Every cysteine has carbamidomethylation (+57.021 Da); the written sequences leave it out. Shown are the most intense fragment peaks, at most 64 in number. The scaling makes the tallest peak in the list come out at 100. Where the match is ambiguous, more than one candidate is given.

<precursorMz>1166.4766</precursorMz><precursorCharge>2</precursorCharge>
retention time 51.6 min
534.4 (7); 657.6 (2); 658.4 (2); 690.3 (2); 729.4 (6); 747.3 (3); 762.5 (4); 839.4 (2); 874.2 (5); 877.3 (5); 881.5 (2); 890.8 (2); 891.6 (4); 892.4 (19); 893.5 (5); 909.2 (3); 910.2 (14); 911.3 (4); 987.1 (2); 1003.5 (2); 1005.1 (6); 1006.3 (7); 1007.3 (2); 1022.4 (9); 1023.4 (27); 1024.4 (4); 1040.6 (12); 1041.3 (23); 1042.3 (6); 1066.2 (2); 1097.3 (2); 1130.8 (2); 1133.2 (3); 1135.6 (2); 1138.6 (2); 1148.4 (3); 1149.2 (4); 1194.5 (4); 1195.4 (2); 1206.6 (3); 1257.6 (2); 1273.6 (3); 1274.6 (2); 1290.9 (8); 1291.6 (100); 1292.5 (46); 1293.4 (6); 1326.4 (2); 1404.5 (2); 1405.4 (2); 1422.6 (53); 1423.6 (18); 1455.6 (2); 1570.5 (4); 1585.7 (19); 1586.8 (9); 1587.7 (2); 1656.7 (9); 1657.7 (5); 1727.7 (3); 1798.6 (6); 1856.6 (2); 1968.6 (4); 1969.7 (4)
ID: SDGTN(+0.98)EAAYMPGMEDLDGIGCK, fairly high
Modified residues: deamidation on N5; Monoisotopic mass: 2330.9341 Da; Share of listed intensity explained: 79%; Observed mass: 2330.939 Da; Stretches of unproven order: S1-E6, G12-M13, L16-D17, G18-I19, G20-K22
What each peak is:
534.4,y5
762.5,y7
877.3,y8
1006.3,y9
1194.5,y11
1291.6,y12
1422.6,y13
1585.7,y14
1656.7,y15
1727.7,y16
747.3,b8
910.2,b9
1041.3,b10
1326.4,b13
1455.6,b14
1570.5,b15
1798.6,b17
1968.6,b19
1273.6,y12-H2O
729.4,b8-H2O
892.4,b9-H2O
1023.4,b10-H2O
893.5,b9-H2O isotope
911.3,b9 isotope
1007.3,y9 isotope
1042.3,b10 isotope
1292.5,y12 isotope
1423.6,y13 isotope
1586.8,y14 isotope
1657.7,y15 isotope
1969.7,b19 isotope

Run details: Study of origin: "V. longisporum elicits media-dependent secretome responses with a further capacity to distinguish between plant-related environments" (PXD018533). Material from Verticillium longisporum was analysed. Conditions of this sample: strain: Vl43; material: culture supernatant (exoproteome); medium: simulated xylem medium; time: 4 days in test medium after 4 days pre-culture. Proteins were digested with trypsin. Instrument: LTQ Orbitrap Velos (fragmentation by CID). Fragment m/z values are accurate only to about 0.5.